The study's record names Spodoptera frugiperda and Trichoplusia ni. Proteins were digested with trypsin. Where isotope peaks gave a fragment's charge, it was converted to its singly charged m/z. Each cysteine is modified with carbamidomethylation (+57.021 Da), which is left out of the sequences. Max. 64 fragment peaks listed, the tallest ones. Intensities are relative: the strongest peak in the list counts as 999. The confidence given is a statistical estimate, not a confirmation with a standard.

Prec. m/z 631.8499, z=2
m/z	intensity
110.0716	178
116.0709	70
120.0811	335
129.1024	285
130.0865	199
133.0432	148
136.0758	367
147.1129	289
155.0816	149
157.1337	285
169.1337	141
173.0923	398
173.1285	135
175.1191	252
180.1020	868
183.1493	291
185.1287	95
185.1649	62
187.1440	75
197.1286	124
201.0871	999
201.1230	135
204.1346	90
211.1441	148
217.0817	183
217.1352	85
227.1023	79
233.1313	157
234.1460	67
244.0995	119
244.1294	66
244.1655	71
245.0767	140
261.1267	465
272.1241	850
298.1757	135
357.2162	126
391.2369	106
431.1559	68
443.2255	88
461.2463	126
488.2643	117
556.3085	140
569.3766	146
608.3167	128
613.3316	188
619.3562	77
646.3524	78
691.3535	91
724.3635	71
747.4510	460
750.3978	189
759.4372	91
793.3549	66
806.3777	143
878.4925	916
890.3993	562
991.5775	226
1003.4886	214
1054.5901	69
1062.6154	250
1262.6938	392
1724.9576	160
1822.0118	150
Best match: AEAIMSLRPFK
Confidence: secure, 99%
Molecular formula: C57H95N15O15S; Calculated monoisotopic mass: 1261.6853 Da; Precursor mass error: -0.0 ppm; Backbone bonds with an ion: 6 of 10; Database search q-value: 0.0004; Order taken from the database: A1-E2, S6-R8, P9-F10
Fragment assignments: {"120.0811": "imm F", "129.1024": "y1-H2O", "130.0865": "y1-NH3", "147.1129": "y1", "173.0923": "a2", "201.0871": "b2", "244.1294": "a3", "272.1241": "b3", "391.2369": "y3", "488.2643": "int(MSLR)", "747.4510": "y6", "878.4925": "y7", "991.5775": "y8", "1062.6154": "y9", "1262.6938": "p"}